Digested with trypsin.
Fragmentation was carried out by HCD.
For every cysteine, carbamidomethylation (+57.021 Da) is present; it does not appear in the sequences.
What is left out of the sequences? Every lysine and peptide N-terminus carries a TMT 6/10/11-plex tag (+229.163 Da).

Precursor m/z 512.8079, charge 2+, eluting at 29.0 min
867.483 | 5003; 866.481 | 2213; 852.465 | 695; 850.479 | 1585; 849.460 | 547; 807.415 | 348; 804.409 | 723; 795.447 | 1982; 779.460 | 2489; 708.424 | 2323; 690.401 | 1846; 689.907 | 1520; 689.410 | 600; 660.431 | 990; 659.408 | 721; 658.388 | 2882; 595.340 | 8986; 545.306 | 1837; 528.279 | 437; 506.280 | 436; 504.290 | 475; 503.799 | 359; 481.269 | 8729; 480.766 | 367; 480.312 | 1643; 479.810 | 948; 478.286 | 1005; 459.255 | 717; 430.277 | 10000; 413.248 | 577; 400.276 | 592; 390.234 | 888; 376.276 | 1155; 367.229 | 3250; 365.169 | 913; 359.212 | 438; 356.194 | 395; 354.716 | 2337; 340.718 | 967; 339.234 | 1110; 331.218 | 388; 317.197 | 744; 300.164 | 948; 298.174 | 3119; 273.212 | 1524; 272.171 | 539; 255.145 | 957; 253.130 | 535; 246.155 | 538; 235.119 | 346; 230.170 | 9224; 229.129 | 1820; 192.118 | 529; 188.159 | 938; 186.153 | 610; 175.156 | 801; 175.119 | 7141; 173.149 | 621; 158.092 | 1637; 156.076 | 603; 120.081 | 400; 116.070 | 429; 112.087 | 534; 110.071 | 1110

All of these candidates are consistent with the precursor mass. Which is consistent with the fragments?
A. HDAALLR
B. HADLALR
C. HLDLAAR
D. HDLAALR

C, peptide HLDLAAR.

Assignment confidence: 99%
Fragment ions: 430.277 y4 | 230.170 intact tag | 595.340 b3 | 175.119 y1 | 367.229 b1 | 658.388 y6 | 779.460 b5 | 354.716 b4^2 | 708.424 b4 | 545.306 y5 | 229.129 y2-17 | 480.312 b2 | 158.092 y1-17 | 110.071 imm(H) | 339.234 a1 | 300.164 y3-17 | 390.234 b5^2 | 317.197 y3 | 413.248 y4-17 | 246.155 y2 | 112.087 imm(R-17) | 504.290 p-17^2 | 528.279 y5-17 | 503.799 p-18^2